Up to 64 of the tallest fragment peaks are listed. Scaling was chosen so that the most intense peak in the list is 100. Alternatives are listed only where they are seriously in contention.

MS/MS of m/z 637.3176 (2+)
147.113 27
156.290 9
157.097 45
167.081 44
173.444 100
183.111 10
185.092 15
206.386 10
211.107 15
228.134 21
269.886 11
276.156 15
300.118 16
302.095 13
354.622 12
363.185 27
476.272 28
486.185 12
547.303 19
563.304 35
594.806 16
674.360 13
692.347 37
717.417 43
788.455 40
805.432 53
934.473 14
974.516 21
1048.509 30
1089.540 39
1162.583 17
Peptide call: [+42.0106]-AADDAAGLAISEK (0.75); or something unlisted (0.25)
Precursor neutral mass: 1272.621 Da
Identified fragments: 147.11 y1; 276.16 y2; 363.19 y3; 476.27 y4; 547.30 y5; 717.42 y7; 788.46 y8; 974.52 y10; 1089.54 y11; 185.09 b2; 300.12 b3; 486.19 b5; 167.08 b2-18; 157.10 a2

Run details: Sample source (organism): Clostridioides difficile 630. Sample details: strain: 630; material: cell lysate; extract: RNA-bait pull-down eluate (streptavidin beads). The peptides result from digestion with trypsin. Acquisition: HCD on Orbitrap Fusion.